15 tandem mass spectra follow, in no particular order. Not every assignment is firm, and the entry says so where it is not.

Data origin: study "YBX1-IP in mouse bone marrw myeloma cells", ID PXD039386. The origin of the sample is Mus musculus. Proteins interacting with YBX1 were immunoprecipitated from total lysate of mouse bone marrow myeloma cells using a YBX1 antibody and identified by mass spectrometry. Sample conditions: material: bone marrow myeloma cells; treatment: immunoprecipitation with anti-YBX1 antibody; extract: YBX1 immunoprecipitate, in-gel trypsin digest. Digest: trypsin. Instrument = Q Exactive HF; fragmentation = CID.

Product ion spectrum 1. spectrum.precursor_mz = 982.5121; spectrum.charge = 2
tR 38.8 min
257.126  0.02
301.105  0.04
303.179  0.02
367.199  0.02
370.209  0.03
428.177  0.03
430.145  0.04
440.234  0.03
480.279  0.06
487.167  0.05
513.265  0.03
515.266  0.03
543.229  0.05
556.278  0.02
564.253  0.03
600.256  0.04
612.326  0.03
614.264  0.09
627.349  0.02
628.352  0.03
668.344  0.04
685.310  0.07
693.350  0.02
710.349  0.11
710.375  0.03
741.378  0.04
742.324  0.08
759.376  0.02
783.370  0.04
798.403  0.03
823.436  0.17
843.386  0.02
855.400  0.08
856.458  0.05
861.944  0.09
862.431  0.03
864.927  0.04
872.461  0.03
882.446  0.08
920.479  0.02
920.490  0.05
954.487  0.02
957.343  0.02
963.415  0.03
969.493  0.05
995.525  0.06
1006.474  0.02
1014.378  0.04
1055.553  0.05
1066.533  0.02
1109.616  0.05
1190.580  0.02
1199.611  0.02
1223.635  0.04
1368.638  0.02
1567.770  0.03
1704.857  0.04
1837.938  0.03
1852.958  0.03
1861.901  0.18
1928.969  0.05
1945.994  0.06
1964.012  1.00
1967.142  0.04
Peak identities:
303.179  y2 +QR
440.234  y3 +H
668.344  y5 +LD
783.370  y6 +D
882.446  y7 +V
995.525  y8 +L
1223.635  y10 +DL
612.326  y10^2
861.944  y14^2
370.209  b3 +LQQ
513.265  b4 +E(me)
741.378  b6 +LD
969.493  b8 +DL
1704.857  y14-H2O
1964.012  precursor
Suggested sequence: LQQE(me)LDDLLVDLDHQR
Assignment confidence: good
Matched intensity: 43%
Taxon: Mus musculus
Stretches of unproven order: L1-Q2, L5-D6, D7-L8, L12-D13, Q15-R16

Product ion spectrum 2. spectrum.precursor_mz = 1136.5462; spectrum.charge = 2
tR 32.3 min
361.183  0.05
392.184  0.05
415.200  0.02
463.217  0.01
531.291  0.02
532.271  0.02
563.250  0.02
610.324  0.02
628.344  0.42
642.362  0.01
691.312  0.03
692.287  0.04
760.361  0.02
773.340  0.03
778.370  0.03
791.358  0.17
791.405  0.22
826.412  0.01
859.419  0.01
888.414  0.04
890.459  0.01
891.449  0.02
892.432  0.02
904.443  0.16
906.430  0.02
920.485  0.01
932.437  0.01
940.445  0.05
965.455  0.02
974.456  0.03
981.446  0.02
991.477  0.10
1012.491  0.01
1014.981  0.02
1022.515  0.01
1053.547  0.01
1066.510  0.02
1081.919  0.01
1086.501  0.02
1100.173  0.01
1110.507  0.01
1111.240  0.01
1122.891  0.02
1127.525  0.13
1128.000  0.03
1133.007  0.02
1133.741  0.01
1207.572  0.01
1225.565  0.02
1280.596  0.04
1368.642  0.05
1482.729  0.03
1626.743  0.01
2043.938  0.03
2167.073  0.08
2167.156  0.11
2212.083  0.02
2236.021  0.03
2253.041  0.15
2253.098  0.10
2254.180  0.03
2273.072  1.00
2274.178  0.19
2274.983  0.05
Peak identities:
361.183  y3 +ADR
531.291  y5 +GI
628.344  y6 +P
791.405  y7 +Y
1225.565  y11
2043.938  y19
392.184  b3 +DLY
463.217  b4 +A
691.312  b6 +NN
610.324  y6-H2O
932.437  y18-NH3^2
773.340  b7-NH3
1127.525  precursor-H2O^2
1128.000  precursor-NH3^2
Suggested sequence: DLYANNVLSGGTT(fo)M(ox)YPGIADR
Assignment confidence: speculative
Not ruled out: DLYANNVLSGGT(fo)TM(ox)YPGIADR - speculative

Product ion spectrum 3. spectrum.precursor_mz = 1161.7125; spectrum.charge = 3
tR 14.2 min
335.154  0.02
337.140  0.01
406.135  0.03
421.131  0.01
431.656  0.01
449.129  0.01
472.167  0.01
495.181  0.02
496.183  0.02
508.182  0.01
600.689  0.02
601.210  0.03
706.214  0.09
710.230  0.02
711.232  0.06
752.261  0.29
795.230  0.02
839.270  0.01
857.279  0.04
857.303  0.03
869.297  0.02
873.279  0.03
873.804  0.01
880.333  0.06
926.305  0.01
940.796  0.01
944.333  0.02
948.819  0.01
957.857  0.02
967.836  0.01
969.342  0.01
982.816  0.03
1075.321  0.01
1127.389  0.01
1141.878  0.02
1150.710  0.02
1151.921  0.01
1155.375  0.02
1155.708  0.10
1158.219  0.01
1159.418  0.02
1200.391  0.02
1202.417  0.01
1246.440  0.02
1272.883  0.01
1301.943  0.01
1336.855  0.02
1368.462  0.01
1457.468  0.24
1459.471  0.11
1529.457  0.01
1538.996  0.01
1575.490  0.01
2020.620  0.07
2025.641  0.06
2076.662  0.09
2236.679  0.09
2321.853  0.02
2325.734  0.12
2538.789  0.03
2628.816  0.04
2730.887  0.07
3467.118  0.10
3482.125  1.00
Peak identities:
335.154  y2 +C(cam)R
495.181  y3 +C(cam)
752.261  y5 +PC(cam)
880.333  y6 +Q
1200.391  y8 +C(cam)C(cam)
600.689  y8^2
1457.468  y10 +PC(cam)
873.279  y12^2 +C(cam)Q
2076.662  y16
2236.679  y17 +C(cam)
2538.789  y20 +SQS
1538.996  y25^2
406.135  b4
710.230  b7 +C(cam)GS
857.303  b8 +F
944.333  b9 +S
1159.418  b11 +SQ
1246.440  b12 +S
2025.641  b19
2730.887  b24
839.270  b8-H2O
926.305  b9-H2O
1155.375  precursor-H2O^3
1155.708  precursor-NH3^3
3482.125  precursor
449.129  C(cam)C(cam)Q internal
706.214  PC(cam)C(cam)C(cam)Q internal
711.232  b7 13C
Suggested sequence: TGSC(cam)C(cam)GSFSSQSC(cam)GGGC(cam)C(cam)QPC(cam)C(cam)C(cam)QPC(cam)C(cam)C(cam)R picked at isotope +1
Assignment confidence: firm
Matched intensity: 72%
Taxon: Mus musculus
Stretches of unproven order: T1-C4, C5-S7, S10-Q11, G14-C17, C18-Q19, P20-C21, P25-C26, C28-R29

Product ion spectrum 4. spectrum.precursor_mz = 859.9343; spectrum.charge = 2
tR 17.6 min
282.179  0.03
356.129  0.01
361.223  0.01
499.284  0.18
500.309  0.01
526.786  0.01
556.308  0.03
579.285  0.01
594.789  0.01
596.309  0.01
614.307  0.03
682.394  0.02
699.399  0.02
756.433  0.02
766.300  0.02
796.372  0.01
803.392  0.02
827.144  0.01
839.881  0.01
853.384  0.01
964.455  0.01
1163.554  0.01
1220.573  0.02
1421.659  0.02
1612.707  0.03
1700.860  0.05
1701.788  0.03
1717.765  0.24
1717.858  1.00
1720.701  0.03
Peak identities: nothing assigned
Suggested sequence: none found

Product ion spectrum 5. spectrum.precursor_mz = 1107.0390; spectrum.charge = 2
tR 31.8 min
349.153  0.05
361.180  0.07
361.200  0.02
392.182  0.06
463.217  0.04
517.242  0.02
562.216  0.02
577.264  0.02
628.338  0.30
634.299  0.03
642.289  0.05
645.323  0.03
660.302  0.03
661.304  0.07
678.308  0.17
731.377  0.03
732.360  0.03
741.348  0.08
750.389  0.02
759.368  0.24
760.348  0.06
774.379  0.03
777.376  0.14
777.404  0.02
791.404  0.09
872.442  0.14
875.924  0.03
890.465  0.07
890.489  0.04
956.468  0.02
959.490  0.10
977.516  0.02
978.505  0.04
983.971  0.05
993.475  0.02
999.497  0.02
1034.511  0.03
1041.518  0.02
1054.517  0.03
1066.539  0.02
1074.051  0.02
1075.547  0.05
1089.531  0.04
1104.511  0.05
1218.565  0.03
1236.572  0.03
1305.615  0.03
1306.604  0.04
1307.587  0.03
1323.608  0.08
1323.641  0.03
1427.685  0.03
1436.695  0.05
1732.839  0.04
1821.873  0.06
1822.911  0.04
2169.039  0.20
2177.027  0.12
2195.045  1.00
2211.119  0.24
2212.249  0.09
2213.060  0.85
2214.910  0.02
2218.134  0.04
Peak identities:
361.180  y3 +ADR
628.338  y6 +PGI
791.404  y7 +Y
1236.572  y12
1323.608  y13 +S
1436.695  y14 +L
875.924  y17^2 +NTV
1821.873  y18 +A
392.182  b3 +DLY
463.217  b4 +A
577.264  b5 +N
678.308  b6 +T
777.376  b7 +V
890.465  b8 +L
1034.511  b10 +SG
774.379  y7-NH3
1104.511  y10-H2O
1218.565  y12-H2O
1732.839  y17-H2O
983.971  y19-H2O^2
660.302  b6-H2O
759.368  b7-H2O
760.348  b7-NH3
872.442  b8-H2O
959.490  b9-H2O
2213.060  precursor
349.153  YAN internal
Suggested sequence: DLYANTVLSGGT(-h2o)TM(ox)YPGIADR
Assignment confidence: tentative
Not ruled out: DLYANTVLSGGTT(-h2o)M(ox)YPGIADR - tentative

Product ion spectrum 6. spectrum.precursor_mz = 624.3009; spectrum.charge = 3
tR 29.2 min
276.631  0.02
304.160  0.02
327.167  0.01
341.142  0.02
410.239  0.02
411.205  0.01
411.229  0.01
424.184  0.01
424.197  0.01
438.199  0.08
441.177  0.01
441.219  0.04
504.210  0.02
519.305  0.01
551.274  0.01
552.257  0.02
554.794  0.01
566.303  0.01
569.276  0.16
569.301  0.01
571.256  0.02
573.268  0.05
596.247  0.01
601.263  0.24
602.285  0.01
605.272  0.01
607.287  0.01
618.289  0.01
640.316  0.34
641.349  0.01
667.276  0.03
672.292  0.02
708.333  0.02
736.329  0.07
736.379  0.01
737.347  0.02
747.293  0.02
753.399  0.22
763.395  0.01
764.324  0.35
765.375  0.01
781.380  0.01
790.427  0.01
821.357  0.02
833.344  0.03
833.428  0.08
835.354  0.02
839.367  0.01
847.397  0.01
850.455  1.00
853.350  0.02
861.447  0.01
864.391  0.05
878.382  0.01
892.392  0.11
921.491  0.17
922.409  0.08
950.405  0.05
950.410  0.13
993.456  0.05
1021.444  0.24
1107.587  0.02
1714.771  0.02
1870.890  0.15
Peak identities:
304.160  y2 +ER
441.219  y3 +H
569.276  y4 +Q
640.316  y5 +A
753.399  y6 +L
850.455  y7 +P
921.491  y8 +A
781.380  y12^2
438.199  b4
601.263  b5 +Y
764.324  b6 +Y
950.405  b7 +W
1021.444  b8 +A
424.197  y3-NH3
551.274  y4-H2O
552.257  y4-NH3
276.631  y4-NH3^2
736.379  y6-NH3
833.428  y7-NH3
747.293  b6-NH3
573.268  a5
736.329  a6
922.409  a7
618.289  precursor-H2O^3
1870.890  precursor
410.239  PLAQ internal
504.210  PDQY internal
667.276  PDQYY internal
853.350  PDQYYW internal
Suggested sequence: PPDQYYWAPLAQHER
Assignment confidence: firm
Matched intensity: 82%
Peptide ends: one end was not made by the enzyme
Stretches of unproven order: P1-D3, E14-R15

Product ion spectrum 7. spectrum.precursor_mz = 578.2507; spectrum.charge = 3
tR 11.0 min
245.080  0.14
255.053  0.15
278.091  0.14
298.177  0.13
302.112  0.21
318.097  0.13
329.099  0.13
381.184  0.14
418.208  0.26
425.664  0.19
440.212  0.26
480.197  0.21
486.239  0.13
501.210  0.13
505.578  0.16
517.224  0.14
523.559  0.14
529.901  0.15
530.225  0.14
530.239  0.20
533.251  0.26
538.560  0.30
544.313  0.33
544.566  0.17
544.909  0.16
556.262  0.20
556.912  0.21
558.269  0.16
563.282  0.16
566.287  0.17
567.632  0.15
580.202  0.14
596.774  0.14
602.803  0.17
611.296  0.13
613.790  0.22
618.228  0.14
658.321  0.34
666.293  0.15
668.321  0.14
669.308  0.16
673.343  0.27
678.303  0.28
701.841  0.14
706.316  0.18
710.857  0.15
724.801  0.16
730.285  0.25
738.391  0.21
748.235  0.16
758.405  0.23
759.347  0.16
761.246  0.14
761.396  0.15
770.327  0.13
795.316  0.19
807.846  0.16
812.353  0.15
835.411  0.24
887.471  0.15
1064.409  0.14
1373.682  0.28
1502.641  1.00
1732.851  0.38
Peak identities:
533.251  y5
835.411  y8 +SSK
418.208  y8^2
556.262  y10^2 +LM(diox)
613.790  y11^2 +D
678.303  y12^2 +E
1502.641  y13 +M(ox)
669.308  y12-H2O^2
556.912  precursor-CH4SO^3
Suggested sequence: TEM(ox)EDLM(diox)SSKDDVGK
Assignment confidence: tentative

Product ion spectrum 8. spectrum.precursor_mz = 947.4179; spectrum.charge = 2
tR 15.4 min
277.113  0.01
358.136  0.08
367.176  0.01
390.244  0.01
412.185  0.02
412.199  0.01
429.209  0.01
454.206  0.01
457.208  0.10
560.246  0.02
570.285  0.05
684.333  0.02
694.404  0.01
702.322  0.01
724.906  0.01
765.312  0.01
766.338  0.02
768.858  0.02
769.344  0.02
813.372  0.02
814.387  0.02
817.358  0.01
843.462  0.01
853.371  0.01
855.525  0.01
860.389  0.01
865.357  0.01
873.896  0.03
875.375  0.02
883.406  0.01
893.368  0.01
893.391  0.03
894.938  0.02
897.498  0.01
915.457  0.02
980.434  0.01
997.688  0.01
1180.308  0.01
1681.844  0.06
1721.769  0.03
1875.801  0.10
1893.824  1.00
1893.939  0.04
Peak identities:
765.312  y6
893.368  y7 +Q
768.858  y13^2
1721.769  y15 +GQ
358.136  b3 +(cam)-DGQ
457.208  b4 +V
570.285  b5 +I
684.333  b6 +N
813.372  b7 +E
702.322  b12^2
817.358  b14^2 +DD
873.896  b15^2 +L
875.375  y7-H2O
429.209  a4
1893.824  precursor
454.206  TSQH internal
Suggested sequence: (cam)-DGQVINETSQHHDDLE
Assignment confidence: fair
Not ruled out: D(cam)GQVINETSQHHDDLE - speculative

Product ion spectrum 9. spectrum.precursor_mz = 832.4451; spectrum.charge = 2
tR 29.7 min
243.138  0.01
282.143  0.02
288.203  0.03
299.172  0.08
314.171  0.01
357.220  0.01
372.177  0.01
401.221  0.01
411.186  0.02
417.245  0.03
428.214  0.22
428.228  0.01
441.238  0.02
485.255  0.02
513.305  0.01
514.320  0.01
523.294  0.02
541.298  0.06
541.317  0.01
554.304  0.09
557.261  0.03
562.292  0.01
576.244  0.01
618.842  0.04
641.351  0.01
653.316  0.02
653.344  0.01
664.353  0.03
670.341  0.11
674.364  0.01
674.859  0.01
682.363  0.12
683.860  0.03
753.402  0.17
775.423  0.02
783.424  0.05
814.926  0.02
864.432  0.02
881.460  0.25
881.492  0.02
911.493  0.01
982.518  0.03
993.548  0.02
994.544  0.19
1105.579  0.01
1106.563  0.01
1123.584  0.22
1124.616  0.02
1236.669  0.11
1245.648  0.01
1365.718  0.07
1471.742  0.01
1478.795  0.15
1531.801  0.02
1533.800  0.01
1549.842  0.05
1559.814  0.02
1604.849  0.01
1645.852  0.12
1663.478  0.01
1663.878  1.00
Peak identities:
288.203  y2 +LR
417.245  y3 +E
554.304  y4 +H
682.363  y5 +Q
753.402  y6 +A
881.460  y7 +Q
441.238  y7^2
994.544  y8 +L
1123.584  y9 +E
562.292  y9^2
1236.669  y10 +I
618.842  y10^2
1365.718  y11 +E
1478.795  y12 +L
1549.842  y13 +A
775.423  y13^2
299.172  b3 +NAL
428.214  b4 +E
541.298  b5 +I
670.341  b6 +E
783.424  b7 +L
982.518  b9 +QA
664.353  y5-H2O
864.432  y7-NH3
1105.579  y9-H2O
1106.563  y9-NH3
282.143  b3-NH3
411.186  b4-NH3
653.316  b6-NH3
1471.742  b13-H2O
513.305  a5
1663.878  precursor
314.171  ALE internal
372.177  EIE internal
Suggested sequence: NALEIELQAQHELR
Assignment confidence: firm
Matched intensity: 86%
Taxon: Mus musculus
Peptide ends: one end was not made by the enzyme
Stretches of unproven order: L13-R14

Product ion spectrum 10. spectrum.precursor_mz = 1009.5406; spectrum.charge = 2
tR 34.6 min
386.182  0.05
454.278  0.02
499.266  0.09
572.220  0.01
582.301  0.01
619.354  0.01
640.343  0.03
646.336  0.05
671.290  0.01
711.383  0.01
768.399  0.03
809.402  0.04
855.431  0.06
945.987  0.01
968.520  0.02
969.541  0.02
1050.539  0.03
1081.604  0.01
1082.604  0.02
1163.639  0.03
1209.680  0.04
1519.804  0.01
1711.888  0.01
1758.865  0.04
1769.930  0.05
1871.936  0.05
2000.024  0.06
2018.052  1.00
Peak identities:
454.278  y3 +H(cam)LK
640.343  y5 +GE
711.383  y6 +A
768.399  y7 +G
855.431  y8 +S
968.520  y9 +L
1081.604  y10 +L
1209.680  y11 +Q
1519.804  y13 +FY
1769.930  y15 +HI
386.182  b3 +TFH
499.266  b4 +I
646.336  b5 +F
809.402  b6 +Y
1050.539  b8 +QL
1163.639  b9 +L
1758.865  b15
1871.936  b16 +L
2018.052  precursor
1082.604  y10 13C
Suggested sequence: TFHIFYQLLSGAGEH(cam)LK
Assignment confidence: fair

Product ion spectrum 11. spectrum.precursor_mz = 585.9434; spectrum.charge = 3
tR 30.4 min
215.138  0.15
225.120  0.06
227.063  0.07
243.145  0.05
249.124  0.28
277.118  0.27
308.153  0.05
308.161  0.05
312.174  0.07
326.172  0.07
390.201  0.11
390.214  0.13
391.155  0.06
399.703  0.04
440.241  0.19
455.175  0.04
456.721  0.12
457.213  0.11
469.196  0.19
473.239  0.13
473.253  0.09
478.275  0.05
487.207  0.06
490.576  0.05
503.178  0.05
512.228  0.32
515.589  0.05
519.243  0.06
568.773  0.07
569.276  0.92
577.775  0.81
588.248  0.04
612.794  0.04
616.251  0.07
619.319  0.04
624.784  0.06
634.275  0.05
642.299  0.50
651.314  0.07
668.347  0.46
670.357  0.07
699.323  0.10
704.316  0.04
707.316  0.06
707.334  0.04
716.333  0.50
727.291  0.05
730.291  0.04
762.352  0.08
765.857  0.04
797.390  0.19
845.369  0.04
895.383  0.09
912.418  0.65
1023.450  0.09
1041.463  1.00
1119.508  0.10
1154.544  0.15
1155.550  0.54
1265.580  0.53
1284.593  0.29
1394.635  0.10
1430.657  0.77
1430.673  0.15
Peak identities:
312.174  y2 +HR
440.241  y3 +Q
569.276  y4 +E
668.347  y5 +V
797.390  y6 +E
912.418  y7 +D
1041.463  y8 +E
1154.544  y9 +L
577.775  y9^2
642.299  y10^2 +E
1430.657  y11 +F
326.172  b3 +(pyro)-ETI
473.239  b4 +F
651.314  y5-NH3
895.383  y7-NH3
1023.450  y8-H2O
512.228  y8-H2O^2
568.773  y9-H2O^2
1265.580  y10-H2O
707.316  y11-NH3^2
308.161  b3-H2O
215.138  TI internal
249.124  FE-CO internal
277.118  FE internal
390.201  IFE internal
487.207  ELED internal
519.243  FELE internal
Suggested sequence: (pyro)-ETIFELEDEVEQHR
Assignment confidence: fair

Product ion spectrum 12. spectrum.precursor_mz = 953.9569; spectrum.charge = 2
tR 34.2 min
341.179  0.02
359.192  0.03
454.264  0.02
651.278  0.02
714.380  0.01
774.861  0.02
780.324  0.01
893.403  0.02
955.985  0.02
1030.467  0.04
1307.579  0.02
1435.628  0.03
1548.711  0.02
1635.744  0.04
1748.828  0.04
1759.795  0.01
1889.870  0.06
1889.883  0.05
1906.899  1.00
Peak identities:
651.278  y5
780.324  y6 +E
893.403  y7 +L
1030.467  y8 +H
1307.579  y10 +NY
1435.628  y11 +Q
1548.711  y12 +I
774.861  y12^2
1635.744  y13 +S
1748.828  y14 +L
359.192  b4
714.380  b7 +IQN
341.179  b4-H2O
454.264  b5-H2O
1906.899  precursor
Suggested sequence: SALSIQNYHLEC(cam)NETK
Assignment confidence: firm
Matched intensity: 90%
Taxon: Mus musculus
Peptide ends: one end was not made by the enzyme
Stretches of unproven order: S1-A2, C12-K16

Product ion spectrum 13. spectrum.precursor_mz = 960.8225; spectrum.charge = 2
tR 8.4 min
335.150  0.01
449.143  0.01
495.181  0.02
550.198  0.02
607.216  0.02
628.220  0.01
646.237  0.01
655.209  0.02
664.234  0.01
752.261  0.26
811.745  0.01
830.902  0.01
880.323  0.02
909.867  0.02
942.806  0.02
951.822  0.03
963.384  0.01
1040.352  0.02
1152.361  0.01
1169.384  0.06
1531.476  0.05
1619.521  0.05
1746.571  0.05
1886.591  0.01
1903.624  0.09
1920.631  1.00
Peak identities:
335.150  y2 +C(cam)R
495.181  y3 +C(cam)
655.209  y4 +C(cam)
752.261  y5 +P
880.323  y6 +Q
1040.352  y7 +C(cam)
1531.476  y12
1746.571  y14 +QS
550.198  b5
607.216  b6 +G
664.234  b7 +G
1169.384  b11
1152.361  b11-NH3
951.822  precursor-H2O^2
1920.631  precursor
Suggested sequence: SSQSC(cam)GGGC(cam)C(cam)QPC(cam)C(cam)C(cam)R
Assignment confidence: firm
Matched intensity: 86%
Taxon: Mus musculus
Peptide ends: one end was not made by the enzyme
Stretches of unproven order: Q3-S4, G8-C9, C15-R16

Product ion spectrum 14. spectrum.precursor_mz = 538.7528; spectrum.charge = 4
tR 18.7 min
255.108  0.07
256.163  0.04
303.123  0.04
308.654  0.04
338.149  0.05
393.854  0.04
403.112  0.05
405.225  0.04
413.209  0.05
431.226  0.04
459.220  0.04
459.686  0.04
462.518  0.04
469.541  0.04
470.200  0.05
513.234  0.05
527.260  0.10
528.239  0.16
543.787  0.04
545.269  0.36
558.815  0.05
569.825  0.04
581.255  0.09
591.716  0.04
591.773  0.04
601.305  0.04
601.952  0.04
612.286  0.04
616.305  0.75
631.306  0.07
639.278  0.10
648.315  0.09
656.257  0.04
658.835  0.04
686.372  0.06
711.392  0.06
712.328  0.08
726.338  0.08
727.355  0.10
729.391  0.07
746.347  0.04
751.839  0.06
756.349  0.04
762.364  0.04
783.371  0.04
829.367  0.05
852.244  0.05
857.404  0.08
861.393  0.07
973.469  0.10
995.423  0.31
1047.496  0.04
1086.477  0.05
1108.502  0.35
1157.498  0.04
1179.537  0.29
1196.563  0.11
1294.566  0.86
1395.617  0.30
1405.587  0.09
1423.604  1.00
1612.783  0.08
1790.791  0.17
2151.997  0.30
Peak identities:
431.226  y5
545.269  y6 +N
616.305  y7 +A
308.654  y7^2
729.391  y8 +I
973.469  y10 +DE
338.149  b3 +HAE
995.423  b8
1108.502  b9 +L
1179.537  b10 +A
393.854  b10^3
1294.566  b11 +D
1423.604  b12 +E
861.393  b15^2 +IAN
413.209  y5-H2O
527.260  y6-H2O
528.239  y6-NH3
711.392  y8-H2O
639.278  b11-NH3^2
1405.587  b12-H2O
1790.791  b16-H2O
1395.617  a12
2151.997  precursor
Suggested sequence: HAEQERDELADEIANSAS(-h2o)GK
Assignment confidence: tentative
Not ruled out: HAEQERDELADEIANS(-h2o)ASGK - tentative
Taxon: Mus musculus

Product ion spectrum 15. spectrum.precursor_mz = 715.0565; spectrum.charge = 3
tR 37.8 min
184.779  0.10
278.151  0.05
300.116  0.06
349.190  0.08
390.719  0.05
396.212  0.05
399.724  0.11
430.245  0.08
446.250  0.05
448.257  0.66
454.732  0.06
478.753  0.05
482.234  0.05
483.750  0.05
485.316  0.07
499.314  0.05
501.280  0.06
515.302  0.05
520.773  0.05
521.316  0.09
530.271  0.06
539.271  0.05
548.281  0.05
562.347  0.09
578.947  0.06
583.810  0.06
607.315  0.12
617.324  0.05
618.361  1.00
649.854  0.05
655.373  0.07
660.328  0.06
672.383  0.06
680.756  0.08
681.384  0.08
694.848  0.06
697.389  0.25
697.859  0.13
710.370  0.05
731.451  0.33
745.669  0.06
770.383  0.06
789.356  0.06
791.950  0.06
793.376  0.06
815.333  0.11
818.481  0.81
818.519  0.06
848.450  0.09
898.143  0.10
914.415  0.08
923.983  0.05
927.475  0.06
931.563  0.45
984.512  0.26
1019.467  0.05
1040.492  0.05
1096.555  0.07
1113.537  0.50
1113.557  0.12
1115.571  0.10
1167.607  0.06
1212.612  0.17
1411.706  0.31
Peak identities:
448.257  y4
618.361  y6 +GL
731.451  y7 +L
818.481  y8 +S
931.563  y9 +I
697.389  b6
399.724  b7^2 +T
927.475  b8 +E
984.512  b9 +G
1113.537  b10 +E
1212.612  b11 +V
848.450  b16^2
430.245  y4-H2O
390.719  b7-H2O^2
483.750  b9-H2O^2
697.859  b13-H2O^2
Suggested sequence: K(cam)LPSDVTEGEVISLGLPFGK
Assignment confidence: tentative
Not ruled out: KLPSD(cam)VTEGEVISLGLPFGK - speculative; (cam)-KLPSDVTEGEVISLGLPFGK - speculative